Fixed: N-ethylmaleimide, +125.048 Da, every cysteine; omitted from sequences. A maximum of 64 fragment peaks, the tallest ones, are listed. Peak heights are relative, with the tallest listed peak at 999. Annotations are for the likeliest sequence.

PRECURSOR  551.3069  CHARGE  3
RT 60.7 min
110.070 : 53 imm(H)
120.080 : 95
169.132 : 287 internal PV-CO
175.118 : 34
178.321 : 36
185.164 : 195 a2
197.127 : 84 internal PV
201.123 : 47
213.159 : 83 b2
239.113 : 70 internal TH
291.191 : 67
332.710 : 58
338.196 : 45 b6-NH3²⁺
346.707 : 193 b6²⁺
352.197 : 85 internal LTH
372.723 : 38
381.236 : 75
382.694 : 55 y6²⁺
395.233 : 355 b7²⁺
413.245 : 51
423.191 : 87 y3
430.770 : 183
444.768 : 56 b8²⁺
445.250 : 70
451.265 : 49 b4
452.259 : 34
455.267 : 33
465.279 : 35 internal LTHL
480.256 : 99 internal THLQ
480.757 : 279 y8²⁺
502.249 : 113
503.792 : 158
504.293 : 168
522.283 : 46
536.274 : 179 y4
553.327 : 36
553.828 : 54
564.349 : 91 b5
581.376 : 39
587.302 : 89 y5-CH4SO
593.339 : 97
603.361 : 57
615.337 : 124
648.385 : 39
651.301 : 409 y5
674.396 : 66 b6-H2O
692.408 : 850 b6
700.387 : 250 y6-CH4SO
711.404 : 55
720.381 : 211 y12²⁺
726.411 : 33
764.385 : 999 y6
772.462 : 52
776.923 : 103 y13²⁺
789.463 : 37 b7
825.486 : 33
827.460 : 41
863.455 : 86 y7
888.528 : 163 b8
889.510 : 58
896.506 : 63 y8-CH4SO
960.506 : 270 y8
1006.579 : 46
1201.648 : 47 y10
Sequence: VLTHLQPVLDIM[+15.9949]EK (confidence 0.99)
Chemical formula: C74H126N18O22S
Cleavages seen: 10 of 13
Specificity: one end was not made by the enzyme
Order not shown by the fragments: T3-H4, M12-K14

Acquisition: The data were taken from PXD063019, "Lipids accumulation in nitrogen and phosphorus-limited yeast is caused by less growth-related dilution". The study covers Yarrowia lipolytica and Rhodotorula toruloides. The sample: strain: IFO0880; material: cells; method: label-free data-dependent acquisition, Orbitrap Fusion Lumos. Enzyme used for proteolysis: trypsin. Method used for fragmentation: HCD.